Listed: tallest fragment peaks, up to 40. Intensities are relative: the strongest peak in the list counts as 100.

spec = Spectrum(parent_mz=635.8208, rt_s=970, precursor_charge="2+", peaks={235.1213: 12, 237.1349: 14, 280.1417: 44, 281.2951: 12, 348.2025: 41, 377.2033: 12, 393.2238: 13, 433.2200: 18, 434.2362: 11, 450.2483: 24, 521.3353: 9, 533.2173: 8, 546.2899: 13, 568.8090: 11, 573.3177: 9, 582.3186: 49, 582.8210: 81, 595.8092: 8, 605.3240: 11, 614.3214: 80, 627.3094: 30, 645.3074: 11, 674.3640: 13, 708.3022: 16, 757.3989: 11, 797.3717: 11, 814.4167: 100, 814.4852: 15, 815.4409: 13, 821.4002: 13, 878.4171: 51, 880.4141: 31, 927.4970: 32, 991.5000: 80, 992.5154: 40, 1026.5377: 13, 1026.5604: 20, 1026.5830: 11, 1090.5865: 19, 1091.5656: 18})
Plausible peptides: {"(+43.01)-HVIGLQM(+15.99)GSNR": "80%", "other": "20%"}
Precursor neutral mass: 1269.627 Da
Peak assignments: 433.2200 y4; 708.3022 y6; 821.4002 y7; 878.4171 y8; 991.5000 y9; 1090.5865 y10; 280.1417 b2; 393.2238 b3; 450.2483 b4; 757.3989 y7-CH4SO; 814.4167 y8-CH4SO; 674.3640 b6-NH3; 627.3094 precursor-NH3 2+

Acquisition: The sample material stems from Ovis aries. Enzyme: trypsin. Acquired on timsTOF Pro.